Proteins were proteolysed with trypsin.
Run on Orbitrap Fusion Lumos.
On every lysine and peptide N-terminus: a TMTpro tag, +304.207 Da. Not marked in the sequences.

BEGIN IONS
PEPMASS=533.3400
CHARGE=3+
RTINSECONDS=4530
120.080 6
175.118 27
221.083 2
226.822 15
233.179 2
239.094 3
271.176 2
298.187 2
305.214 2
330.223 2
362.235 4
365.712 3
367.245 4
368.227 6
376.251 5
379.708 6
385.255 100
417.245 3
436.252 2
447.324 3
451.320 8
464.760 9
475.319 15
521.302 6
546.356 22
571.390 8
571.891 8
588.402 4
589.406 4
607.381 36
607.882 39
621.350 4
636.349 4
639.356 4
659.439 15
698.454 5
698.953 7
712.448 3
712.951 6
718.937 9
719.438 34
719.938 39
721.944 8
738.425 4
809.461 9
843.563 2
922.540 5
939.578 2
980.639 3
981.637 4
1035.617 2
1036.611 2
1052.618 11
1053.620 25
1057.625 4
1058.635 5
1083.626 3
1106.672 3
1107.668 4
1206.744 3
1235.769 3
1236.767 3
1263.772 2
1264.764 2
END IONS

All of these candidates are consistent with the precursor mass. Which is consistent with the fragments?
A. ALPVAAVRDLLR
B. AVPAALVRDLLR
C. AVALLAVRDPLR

Option C. b and y ions matched in the spectrum: 3 for A, 4 for B and 10 for C.

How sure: 99%
Annotation: {"y3": 385.26, "b9²⁺+i": 607.88, "b9²⁺": 607.38, "y1": 175.12, "b3": 546.36, "b2": 475.32, "b4": 659.44, "y7-NH3": 809.46, "y3-NH3": 368.23, "y8-NH3": 922.54, "b1": 376.25, "y6-NH3": 738.43, "y3-H2O": 367.25, "y5-NH3": 639.36, "y10-NH3+i": 1107.67, "b11²⁺": 712.45, "y10-NH3": 1106.67, "a2": 447.32, "tag ion": 305.21, "b6": 843.56, "y8": 939.58, "y2-NH3": 271.18}